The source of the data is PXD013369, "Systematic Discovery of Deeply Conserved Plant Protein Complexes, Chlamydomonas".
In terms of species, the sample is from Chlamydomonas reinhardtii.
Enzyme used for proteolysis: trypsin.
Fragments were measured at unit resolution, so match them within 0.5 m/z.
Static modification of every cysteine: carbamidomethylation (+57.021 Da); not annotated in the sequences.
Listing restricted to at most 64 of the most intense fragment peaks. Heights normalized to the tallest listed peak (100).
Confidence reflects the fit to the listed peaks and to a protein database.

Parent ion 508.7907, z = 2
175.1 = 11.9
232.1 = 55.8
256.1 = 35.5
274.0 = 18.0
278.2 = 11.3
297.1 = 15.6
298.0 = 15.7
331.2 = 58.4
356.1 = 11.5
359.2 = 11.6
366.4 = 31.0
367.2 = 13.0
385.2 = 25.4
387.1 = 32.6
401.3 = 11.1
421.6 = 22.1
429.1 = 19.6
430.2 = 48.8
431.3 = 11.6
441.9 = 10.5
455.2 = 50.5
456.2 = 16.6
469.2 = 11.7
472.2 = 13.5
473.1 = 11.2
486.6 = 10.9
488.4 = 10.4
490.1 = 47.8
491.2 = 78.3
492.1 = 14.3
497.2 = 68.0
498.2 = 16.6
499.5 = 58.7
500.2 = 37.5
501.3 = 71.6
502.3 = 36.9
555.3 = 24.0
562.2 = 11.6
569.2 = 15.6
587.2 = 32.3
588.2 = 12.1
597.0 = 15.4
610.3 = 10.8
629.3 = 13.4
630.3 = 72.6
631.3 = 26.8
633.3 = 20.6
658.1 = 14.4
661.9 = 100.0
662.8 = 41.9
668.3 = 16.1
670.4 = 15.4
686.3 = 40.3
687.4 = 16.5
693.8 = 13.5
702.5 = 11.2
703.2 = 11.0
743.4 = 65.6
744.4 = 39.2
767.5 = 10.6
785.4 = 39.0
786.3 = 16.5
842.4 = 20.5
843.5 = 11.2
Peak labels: 232.1 [y2+ +GR]; 331.2 [y3+ +V]; 430.2 [y4+ +V]; 501.3 [y5+ +A]; 630.3 [y6+ +E]; 743.4 [y7+ +L]; 274.0 [b3+ +SSV]; 387.1 [b4+ +L]; 587.2 [b6+ +EA]; 686.3 [b7+ +V]; 785.4 [b8+ +V]; 256.1 [b3-H2O+]; 569.2 [b6-H2O+]; 668.3 [b7-H2O+]; 767.5 [b8-H2O+]; 359.2 [a4+]; 175.1 [y1+ or b2+]; 842.4 [y8+ or b9+]; 499.5 [parent-H2O++]; 431.3 [y4+ 13C]; 588.2 [b6+ 13C]; 631.3 [y6+ 13C]; 687.4 [b7+ 13C]; 744.4 [y7+ 13C]; 786.3 [b8+ 13C]
Match: SSVLEAVVGR
Probability correct: 99%
Modifications: none | Chemical formula: C43H77N13O15 | Calculated monoisotopic mass: 1015.5662 Da | Protein: Dynamin-related GTPase (CHLRE_05g245950v5, A0A2K3DS62) | Residues: 47-56 | Species: Chlamydomonas reinhardtii | Measured neutral mass: 1015.567 Da